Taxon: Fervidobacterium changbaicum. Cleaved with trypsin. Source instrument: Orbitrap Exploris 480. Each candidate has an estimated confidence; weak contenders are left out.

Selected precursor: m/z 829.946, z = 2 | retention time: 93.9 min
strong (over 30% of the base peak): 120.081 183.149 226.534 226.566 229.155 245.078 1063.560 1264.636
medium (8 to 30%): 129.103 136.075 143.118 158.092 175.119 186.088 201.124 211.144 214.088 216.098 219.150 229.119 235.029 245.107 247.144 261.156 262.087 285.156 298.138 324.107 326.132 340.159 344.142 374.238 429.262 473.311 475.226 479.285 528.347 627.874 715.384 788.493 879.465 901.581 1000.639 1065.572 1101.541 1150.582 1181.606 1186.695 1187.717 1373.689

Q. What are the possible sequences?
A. EDVEGEVLTTLVLNK (very high, 99%)

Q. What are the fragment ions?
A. y1-H2O 129.103, b2 245.078, y2 261.156, b3-H2O 326.132, b3 344.142, y3 374.238, y4 473.311, y7 788.493, y8 901.581, y9 1000.639, y11 1186.695

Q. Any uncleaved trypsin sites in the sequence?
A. None present.